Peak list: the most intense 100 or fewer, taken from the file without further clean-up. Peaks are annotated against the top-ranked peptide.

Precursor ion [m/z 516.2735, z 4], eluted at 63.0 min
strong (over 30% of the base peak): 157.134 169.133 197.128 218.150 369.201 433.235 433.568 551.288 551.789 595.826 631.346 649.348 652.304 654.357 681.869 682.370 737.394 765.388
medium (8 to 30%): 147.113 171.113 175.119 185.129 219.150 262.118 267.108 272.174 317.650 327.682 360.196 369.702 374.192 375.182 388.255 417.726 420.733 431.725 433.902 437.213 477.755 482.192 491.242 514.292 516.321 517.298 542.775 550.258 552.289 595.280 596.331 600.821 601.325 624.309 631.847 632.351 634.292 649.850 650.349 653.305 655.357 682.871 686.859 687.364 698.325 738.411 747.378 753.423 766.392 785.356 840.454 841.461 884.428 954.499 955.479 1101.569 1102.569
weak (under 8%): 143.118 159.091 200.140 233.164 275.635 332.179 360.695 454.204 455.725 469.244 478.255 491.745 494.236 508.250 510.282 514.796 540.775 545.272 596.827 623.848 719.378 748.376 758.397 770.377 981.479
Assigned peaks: 147.113 is y1 +K, 218.150 is y2 +A, 388.255 is y4 +AV, 654.357 is y6 +HE, 327.682 is y6++, 753.423 is y7 +V, 840.454 is y8 +S, 420.733 is y8++, 954.499 is y9 +N, 477.755 is y9++, 1101.569 is y10 +F, 551.288 is y10++, 600.821 is y11++ +V, 649.348 is y12++ +P, 433.235 is y12+++, 595.280 is b6, 652.304 is b7 +G, 765.388 is b8 +L, 431.725 is b9++ +P, 200.140 is y2-H2O, 469.244 is y9-NH3++, 542.775 is y10-NH3++, 634.292 is b7-H2O, 317.650 is b7-H2O++, 747.378 is b8-H2O, 374.192 is b8-H2O++, 624.309 is a7, 737.394 is a8, 143.118 is LG-CO internal, 169.133 is PV-CO internal, 171.113 is LG internal, 197.128 is PV internal, 262.118 is FN internal, 267.108 is EH internal, 437.213 is EHLG internal, 545.272 is PVFNS internal, 433.568 is y12+++ isotope, 433.902 is y12+++ 2nd isotope, 478.255 is y9++ isotope, 551.789 is y10++ isotope, 552.289 is y10++ 2nd isotope, 601.325 is y11++ isotope, 649.850 is y12++ isotope, 650.349 is y12++ 2nd isotope, 653.305 is b7 isotope, 655.357 is y6 isotope, 748.376 is b8-H2O isotope, 766.392 is b8 isotope, 841.461 is y8 isotope, 1102.569 is y10 isotope
Proposed peptides:
1. GGTEHLGLPVFNSVHEAVAK	0.99
Modifications: none; Matched intensity: 60%; Backbone bonds with an ion: 12 of 19; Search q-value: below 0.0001; Source protein: Succinate--CoA ligase [ADP-forming] subunit alpha (sucD, A1AZH6); Taxon: Paracoccus denitrificans; Order not shown by the fragments: G1-L6, H15-E16, A17-V18

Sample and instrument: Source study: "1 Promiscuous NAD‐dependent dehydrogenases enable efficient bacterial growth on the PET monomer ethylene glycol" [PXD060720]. The sample under study is from Paracoccus denitrificans SD1. Experimental condition: material: cells. Peptides were generated by digestion with trypsin. How were the spectra acquired? On Orbitrap Exploris 480, using HCD.